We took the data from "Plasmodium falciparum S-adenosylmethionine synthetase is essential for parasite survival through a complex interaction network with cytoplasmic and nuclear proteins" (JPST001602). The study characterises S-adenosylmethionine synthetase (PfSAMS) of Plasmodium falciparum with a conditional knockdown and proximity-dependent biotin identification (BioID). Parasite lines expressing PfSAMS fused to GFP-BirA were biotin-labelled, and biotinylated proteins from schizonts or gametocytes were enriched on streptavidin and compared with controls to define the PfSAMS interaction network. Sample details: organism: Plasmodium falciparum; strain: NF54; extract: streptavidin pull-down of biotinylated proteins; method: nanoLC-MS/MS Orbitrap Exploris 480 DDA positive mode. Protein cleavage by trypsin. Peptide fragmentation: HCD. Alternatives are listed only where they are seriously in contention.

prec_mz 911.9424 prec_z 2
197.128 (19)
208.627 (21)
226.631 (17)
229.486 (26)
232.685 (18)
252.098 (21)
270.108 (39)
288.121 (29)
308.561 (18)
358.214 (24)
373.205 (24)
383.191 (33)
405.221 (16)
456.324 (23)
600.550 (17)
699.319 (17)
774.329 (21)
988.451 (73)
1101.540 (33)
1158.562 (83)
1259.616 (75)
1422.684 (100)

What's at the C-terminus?
Arginine, i.e. R.

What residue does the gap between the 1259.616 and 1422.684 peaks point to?
The observed gap, 163.068, agrees with the residue mass of tyrosine (Y), 163.063.

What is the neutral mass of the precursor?
The calculation (m/z − 1.00728) × 2 returns 1821.870 Da.

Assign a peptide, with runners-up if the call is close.
1. EASIYTGITLC[+57.0215]EYFR, probability 0.99

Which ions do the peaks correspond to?
774.329 -> y5; 988.451 -> y7; 1101.540 -> y8; 1158.562 -> y9; 1259.616 -> y10; 1422.684 -> y11; 288.121 -> b3; 270.108 -> b3-H2O; 383.191 -> b4-H2O

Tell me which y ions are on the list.
y5, y7, y8, y9, y10 and y11.

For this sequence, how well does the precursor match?
Calculation gives m/z 911.9376, hence an error of +5.2 ppm.

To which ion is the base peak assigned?
That peak, m/z 1422.684, is y11: the last 11 residues (YTGITLCEYFR), charge 1+.

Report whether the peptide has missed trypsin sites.
Zero.